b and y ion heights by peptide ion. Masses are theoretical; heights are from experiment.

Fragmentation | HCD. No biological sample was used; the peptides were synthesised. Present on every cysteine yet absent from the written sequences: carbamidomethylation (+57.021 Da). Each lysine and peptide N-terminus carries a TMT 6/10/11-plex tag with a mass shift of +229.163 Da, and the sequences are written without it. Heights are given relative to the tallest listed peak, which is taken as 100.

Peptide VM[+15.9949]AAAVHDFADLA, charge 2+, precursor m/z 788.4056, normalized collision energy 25
329.239	2 [b1]
463.260	7 [b7++]
520.773	24 [b8++]
536.271	1 [y5]
594.308	22 [b9++]
618.348	2 [b4]
629.826	24 [b10++]
687.340	100 [b11++]
689.385	5 [b5]
743.882	36 [b12++]
925.513	3 [b7]
1040.540	2 [b8]

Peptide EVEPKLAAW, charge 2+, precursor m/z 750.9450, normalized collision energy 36
205.097	6 [y1]
276.134	4 [y2]
359.213	55 [b1]
458.281	32 [b2]
521.321	44 [b5++]
577.863	64 [b6++]
587.324	90 [b3]
613.381	100 [b7++]
648.900	70 [b8++]
684.377	5 [b4]
817.513	6 [y5]
914.566	85 [y6]
1041.635	5 [b5]
1043.609	19 [y7]
1142.677	28 [y8]

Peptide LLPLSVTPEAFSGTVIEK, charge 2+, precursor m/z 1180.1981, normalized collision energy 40
343.254	100 [b1]
376.276	33 [y1]
456.338	77 [b2]
505.318	21 [y2]
553.391	6 [b3]
618.402	20 [y3]
666.475	15 [b4]
717.471	10 [y4]
753.507	25 [b5]
818.518	5 [y5]
852.576	11 [b6]
875.540	11 [y6]
953.623	15 [b7]
962.572	14 [y7]
1109.640	8 [y8]
1179.719	6 [b9]
1180.677	13 [y9]
1250.756	2 [b10]
1309.720	2 [y10]
1406.773	23 [y11]
1507.821	7 [y12]
1606.889	1 [y13]
1693.921	3 [y14]
1904.058	4 [y16]

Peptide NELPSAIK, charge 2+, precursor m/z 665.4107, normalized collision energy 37
344.213	24 [b1]
372.744	1 [y5++]
376.276	42 [y1]
473.256	100 [b2]
489.360	16 [y2]
560.397	11 [y3]
586.340	64 [b3]
647.429	8 [y4]
683.393	4 [b4]
744.482	91 [y5]
770.425	8 [b5]
841.462	14 [b6]
857.566	14 [y6]
954.546	9 [b7]
986.608	6 [y7]

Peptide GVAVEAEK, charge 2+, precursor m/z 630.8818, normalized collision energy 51
287.192	100 [b1]
376.276	25 [y1]
386.260	91 [b2]
457.297	89 [b3]
505.318	9 [y2]
556.366	27 [b4]
576.355	10 [y3]
685.408	21 [b5]
705.398	5 [y4]
756.445	4 [b6]
804.466	2 [y5]
875.504	1 [y6]
885.488	1 [b7]

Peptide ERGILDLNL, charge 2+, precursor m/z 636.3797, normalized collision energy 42
132.102	3 [y1]
246.145	3 [y2]
343.213	3 [b4++]
359.213	3 [b1]
399.755	5 [b5++]
457.269	100 [b6++]
513.811	5 [b7++]
515.314	2 [b2]
570.832	6 [b8++]
572.335	1 [b3]
685.419	2 [b4]
798.503	2 [b5]
913.547	16 [y8]
1026.615	1 [b7]
1140.657	1 [b8]

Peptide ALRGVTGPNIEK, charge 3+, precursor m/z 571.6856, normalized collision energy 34
285.700	23 [b3++]
301.207	8 [b1]
363.745	8 [b5++]
376.276	69 [y1]
414.269	15 [b6++]
415.253	31 [y5++]
442.779	31 [b7++]
443.763	8 [y6++]
491.306	15 [b8++]
505.318	100 [y2]
548.327	69 [b9++]
604.869	23 [b10++]
618.402	31 [y3]
669.391	23 [b11++]
732.445	15 [y4]
829.498	8 [y5]
886.520	8 [y6]

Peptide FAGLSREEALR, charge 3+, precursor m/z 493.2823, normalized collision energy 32
175.119	55 [y1]
288.203	4 [y2]
359.240	23 [y3]
377.239	9 [b1]
387.217	1 [y6++]
430.733	3 [y7++]
431.261	14 [b6++]
448.276	9 [b2]
487.275	61 [y8++]
488.283	30 [y4]
495.782	11 [b7++]
505.297	68 [b3]
515.786	7 [y9++]
551.304	21 [y10++]
560.303	65 [b8++]
595.822	100 [b9++]
617.325	43 [y5]
618.381	38 [b4]
652.364	90 [b10++]
705.413	12 [b5]
973.543	4 [y8]
1119.600	3 [b8]
1190.637	4 [b9]

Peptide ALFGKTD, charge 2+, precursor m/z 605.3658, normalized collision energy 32
301.207	100 [b1]
414.291	95 [b2]
488.323	49 [b5++]
538.847	78 [b6++]
561.360	48 [b3]
592.350	13 [y3]
618.381	11 [b4]
649.372	63 [y4]
796.440	92 [y5]
909.524	65 [y6]

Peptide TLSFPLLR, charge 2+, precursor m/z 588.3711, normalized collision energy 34
175.119	100 [y1]
288.203	4 [y2]
331.218	27 [b1]
444.302	13 [b2]
498.340	11 [y4]
531.334	20 [b3]
645.408	5 [y5]
678.402	44 [b4]
732.440	10 [y6]
775.455	3 [b5]
845.524	14 [y7]
888.539	28 [b6]
1001.623	13 [b7]

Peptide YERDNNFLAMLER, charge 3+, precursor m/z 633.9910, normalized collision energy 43
175.119	100 [y1]
304.162	10 [y2]
339.692	6 [b3++]
393.234	14 [b1]
397.206	18 [b4++]
417.246	13 [y3]
440.241	4 [y7++]
454.227	6 [b5++]
511.249	24 [b6++]
522.276	18 [b2]
548.286	18 [y4]
584.783	37 [b7++]
619.323	49 [y5]
641.325	47 [b8++]
676.843	61 [b9++]
678.377	2 [b3]
689.848	4 [y11++]
732.407	28 [y6]
742.364	12 [b10++]
863.427	6 [b12++]
879.476	10 [y7]
993.519	4 [y8]
1021.490	3 [b6]
1107.562	5 [y9]
1222.589	3 [y10]

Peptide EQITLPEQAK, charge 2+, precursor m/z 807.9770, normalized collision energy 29
359.213	18 [b1]
376.276	9 [y1]
487.271	18 [b2]
575.371	9 [y3]
600.355	27 [b3]
701.403	27 [b4]
801.467	100 [y5]
814.487	64 [b5]
914.551	18 [y6]
1015.599	27 [y7]
1128.683	9 [y8]
1256.741	9 [y9]

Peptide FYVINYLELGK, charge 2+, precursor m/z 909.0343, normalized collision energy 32
376.276	50 [y1]
377.239	62 [b1]
433.297	62 [y2]
540.302	62 [b2]
546.381	50 [y3]
639.370	100 [b3]
675.424	50 [y4]
752.454	62 [b4]
788.508	38 [y5]
866.497	50 [b5]
951.571	38 [y6]
1029.561	38 [b6]
1065.614	75 [y7]
1142.645	25 [b7]
1178.698	62 [y8]
1271.687	38 [b8]
1277.767	25 [y9]
1384.771	25 [b9]
1440.830	50 [y10]
1441.793	25 [b10]

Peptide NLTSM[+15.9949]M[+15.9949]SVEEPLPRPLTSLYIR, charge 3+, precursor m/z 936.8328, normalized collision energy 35
175.119	32 [y1]
288.203	3 [y2]
344.213	26 [b1]
451.266	2 [y3]
457.297	17 [b2]
558.345	17 [b3]
608.364	8 [y10++]
645.377	10 [b4]
651.382	3 [y5]
713.432	100 [y12++]
752.430	4 [y6]
777.954	30 [y13++]
792.412	5 [b5]
842.475	3 [y14++]
865.514	2 [y7]
892.009	9 [y15++]
935.525	9 [y16++]
962.567	23 [y8]